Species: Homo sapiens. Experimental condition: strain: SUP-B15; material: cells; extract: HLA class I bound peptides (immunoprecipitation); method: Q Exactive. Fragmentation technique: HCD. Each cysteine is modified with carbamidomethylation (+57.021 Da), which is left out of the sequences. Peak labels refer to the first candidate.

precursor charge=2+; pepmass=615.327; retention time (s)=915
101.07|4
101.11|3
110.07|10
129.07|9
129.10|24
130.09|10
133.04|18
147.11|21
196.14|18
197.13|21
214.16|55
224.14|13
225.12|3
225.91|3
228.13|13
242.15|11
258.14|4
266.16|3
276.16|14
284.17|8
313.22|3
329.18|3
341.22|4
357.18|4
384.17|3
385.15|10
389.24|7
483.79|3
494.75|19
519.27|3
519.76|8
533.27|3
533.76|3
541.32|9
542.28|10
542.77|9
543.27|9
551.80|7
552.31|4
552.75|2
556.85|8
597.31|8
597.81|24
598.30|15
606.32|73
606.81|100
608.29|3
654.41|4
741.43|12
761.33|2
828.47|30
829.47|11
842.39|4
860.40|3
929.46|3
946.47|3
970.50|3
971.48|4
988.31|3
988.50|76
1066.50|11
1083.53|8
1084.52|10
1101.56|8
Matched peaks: 147.11 y1, 284.17 y2, 541.32 y4, 654.41 y5, 741.43 y6, 828.47 y7, 988.50 y8, 494.75 y8^2+, 242.15 b2, 946.47 b8, 1083.53 b9, 542.28 b9^2+, 129.10 y1-H2O, 130.09 y1-NH3, 266.16 y2-H2O, 970.50 y8-H2O, 971.48 y8-NH3, 224.14 b2-H2O, 225.12 b2-NH3, 384.17 b3-H2O, 385.15 b3-NH3, 929.46 b8-NH3, 1066.50 b9-NH3, 533.27 b9-H2O^2+, 533.76 b9-NH3^2+, 101.07 a1, 214.16 a2, 606.32 parent-H2O^2+, 606.81 parent-NH3^2+, 101.11 immonium K, 110.07 immonium H, 133.04 immonium C(cam)
Candidate sequences: {"QICSSIRTHK": "almost certain"}
Modifications: only the fixed ones
Chemical formula: C50H88N18O16S
Matched intensity: 69%
Bond coverage: 7 of 9
Protein's organism: Homo sapiens